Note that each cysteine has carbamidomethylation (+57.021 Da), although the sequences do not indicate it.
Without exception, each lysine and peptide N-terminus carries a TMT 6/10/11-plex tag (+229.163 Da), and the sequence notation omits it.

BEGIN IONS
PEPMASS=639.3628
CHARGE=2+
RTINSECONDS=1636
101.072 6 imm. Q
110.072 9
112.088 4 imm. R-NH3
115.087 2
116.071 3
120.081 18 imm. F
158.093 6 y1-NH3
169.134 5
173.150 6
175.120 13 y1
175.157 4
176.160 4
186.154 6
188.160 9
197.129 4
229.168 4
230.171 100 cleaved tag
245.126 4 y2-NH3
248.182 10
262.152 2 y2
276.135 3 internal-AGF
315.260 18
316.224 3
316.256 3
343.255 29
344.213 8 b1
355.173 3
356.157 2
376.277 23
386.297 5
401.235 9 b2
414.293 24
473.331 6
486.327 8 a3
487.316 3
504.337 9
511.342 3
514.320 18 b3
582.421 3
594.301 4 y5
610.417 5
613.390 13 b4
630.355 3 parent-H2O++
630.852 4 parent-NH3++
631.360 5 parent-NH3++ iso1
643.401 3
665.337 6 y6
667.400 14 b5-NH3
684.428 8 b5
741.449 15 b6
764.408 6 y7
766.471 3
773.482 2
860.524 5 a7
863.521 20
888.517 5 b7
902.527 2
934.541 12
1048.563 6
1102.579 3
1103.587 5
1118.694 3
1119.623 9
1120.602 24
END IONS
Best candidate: NGLVAGFQSR
Certainty: confident
Elemental formula: C53[13C]4H93N16[15N]O16; Theoretical neutral mass: 1276.7091 Da; Backbone bonds with an ion: 9 of 9; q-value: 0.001; Taxon: Homo sapiens; Measured neutral mass: 1276.711 Da; Peptide ends: one end was not made by the enzyme; Residues the ladder does not order: none

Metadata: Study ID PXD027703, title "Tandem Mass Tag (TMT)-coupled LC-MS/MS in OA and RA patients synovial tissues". Source organism: Homo sapiens. Sample conditions: run type: fraction series; material: synovial tissue; mixed groups: rheumatoid arthritis pools and osteoarthritis pools; extract: high pH reversed-phase peptide fraction. Proteins were digested with trypsin. Fragment spectra were generated by HCD and measured on Q Exactive.